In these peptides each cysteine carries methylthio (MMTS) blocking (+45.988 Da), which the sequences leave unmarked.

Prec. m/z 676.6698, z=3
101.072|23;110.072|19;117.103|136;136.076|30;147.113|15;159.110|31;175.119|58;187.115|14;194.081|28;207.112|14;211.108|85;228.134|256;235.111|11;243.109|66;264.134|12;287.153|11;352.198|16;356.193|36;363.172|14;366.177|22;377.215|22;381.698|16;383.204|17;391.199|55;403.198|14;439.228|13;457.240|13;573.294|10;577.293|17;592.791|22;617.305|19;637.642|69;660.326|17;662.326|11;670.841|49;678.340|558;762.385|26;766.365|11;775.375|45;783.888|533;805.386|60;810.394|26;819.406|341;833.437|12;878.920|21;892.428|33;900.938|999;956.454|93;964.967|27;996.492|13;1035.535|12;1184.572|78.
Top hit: VQYAPERPGPQPMAETTR
Assignment confidence: 99%
Mods: none
Backbone bonds with an ion: 10 of 17
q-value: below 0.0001
Residues the ladder does not order: P5-E6, P8-Q11, P12-M13, A14-E15
Peaks accounted for:
Imm-Q: 101.072
Imm-Y: 136.076
y1: 175.119
b2-NH3: 211.108
b2: 228.134
y3: 377.215
PER internal: 383.204
b3: 391.199
y7(2+): 403.198
y5: 577.293
y11(2+): 592.791
y12-NH3(2+): 662.326
y12(2+): 670.841
y14-NH3(2+): 775.375
y14(2+): 783.888
y7: 805.386
y15-H2O(2+): 810.394
y15(2+): 819.406
y16-NH3(2+): 892.428
y16(2+): 900.938
y17-NH3(2+): 956.454
y17(2+): 964.967
y11: 1184.572

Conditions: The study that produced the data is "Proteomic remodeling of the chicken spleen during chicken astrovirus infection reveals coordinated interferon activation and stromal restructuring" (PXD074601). Derived from Gallus gallus. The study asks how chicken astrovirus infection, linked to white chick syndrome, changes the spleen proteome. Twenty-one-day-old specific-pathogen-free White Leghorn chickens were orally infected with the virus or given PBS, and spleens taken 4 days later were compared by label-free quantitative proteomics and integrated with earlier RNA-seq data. Experimental condition: strain: specific-pathogen-free White Leghorn; material: spleen; time: 4 days post-infection. enzyme=trypsin. These spectra were measured on Q Exactive.